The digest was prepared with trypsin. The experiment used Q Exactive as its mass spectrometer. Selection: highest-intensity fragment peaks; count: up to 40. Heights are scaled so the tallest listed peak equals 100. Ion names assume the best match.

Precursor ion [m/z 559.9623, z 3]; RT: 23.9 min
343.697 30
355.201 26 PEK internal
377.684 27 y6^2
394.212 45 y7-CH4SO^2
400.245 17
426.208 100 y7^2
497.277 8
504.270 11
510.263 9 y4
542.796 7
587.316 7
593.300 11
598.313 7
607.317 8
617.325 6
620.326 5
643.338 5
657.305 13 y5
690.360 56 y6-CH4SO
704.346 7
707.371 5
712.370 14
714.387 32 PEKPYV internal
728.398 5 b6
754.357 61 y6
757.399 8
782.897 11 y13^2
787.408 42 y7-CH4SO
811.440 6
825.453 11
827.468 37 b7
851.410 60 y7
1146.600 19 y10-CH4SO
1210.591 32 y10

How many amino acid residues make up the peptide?
A total of 14 residues.

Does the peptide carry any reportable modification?
Yes, it has oxidation on M10.

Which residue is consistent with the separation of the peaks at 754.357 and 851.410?
Here the gap is 97.053, a match for proline (P) with its residue mass of 97.053.

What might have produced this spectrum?
IPEKPYVPPM(+15.99)TSFR [0.99]

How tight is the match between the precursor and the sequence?
theoretical_mz=559.9605; error=+3.2 ppm.

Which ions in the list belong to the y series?
y4, y5, y6, y7, y10 and y13.

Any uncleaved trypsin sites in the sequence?
None.